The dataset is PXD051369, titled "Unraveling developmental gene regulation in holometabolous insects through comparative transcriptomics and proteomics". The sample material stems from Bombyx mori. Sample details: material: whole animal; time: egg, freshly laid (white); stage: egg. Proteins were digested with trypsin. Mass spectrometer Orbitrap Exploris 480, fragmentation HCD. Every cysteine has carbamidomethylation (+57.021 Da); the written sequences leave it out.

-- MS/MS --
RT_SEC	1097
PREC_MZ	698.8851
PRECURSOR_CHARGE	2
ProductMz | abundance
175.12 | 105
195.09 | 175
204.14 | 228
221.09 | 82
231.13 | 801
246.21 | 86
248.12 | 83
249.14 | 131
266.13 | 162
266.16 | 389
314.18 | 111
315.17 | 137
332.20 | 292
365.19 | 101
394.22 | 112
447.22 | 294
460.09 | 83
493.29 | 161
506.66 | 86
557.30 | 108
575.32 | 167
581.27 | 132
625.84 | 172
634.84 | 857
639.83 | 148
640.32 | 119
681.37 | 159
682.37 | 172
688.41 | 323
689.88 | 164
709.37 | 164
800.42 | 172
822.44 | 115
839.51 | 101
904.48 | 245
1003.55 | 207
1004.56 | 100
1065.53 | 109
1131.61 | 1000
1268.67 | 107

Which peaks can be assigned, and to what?
y2 204.14, y3 332.20, y4 447.22, y5 575.32, y6 688.41, y8 904.48, y9 1003.55, y11 1131.61, y12 1268.67, y12++ 634.84, b2 266.16, b4 394.22, b5 493.29, b7 709.37, b8 822.44, b12++ 625.84, y3-H2O 314.18, y3-NH3 315.17, y5-H2O 557.30, b2-NH3 249.14, prec-H2O++ 689.88, int HG 195.09, int HGA 266.13, int HGAV 365.19

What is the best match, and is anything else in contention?
KHGAVTDIKDQGK, 99%

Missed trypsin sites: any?
Yes: after K1 and K9 (2 in all).

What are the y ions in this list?
y2, y3, y4, y5, y6, y8, y9, y11 and y12.